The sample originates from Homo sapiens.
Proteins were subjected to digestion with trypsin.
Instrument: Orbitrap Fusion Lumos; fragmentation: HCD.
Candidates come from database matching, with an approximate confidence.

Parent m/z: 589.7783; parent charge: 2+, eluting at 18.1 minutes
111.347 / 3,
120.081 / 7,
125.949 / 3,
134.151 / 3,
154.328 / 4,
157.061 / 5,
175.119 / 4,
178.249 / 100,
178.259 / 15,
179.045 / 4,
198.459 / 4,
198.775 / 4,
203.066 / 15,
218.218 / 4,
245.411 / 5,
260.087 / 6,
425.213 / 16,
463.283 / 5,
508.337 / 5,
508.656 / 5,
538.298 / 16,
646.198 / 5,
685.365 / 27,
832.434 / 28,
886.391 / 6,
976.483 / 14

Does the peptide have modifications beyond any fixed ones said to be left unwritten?
No modification to report.

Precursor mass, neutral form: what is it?
A neutral mass of 1177.542 Da follows from (m/z − 1.00728) × 2.

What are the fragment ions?
175.119 -> y1 +R, 425.213 -> y3 +YS, 538.298 -> y4 +L, 685.365 -> y5 +F, 832.434 -> y6 +F, 976.483 -> y8 +GS, 203.066 -> b2 +SD, 260.087 -> b3 +G, 120.081 -> imm F

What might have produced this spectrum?
  SDGSFFLYSR: 99%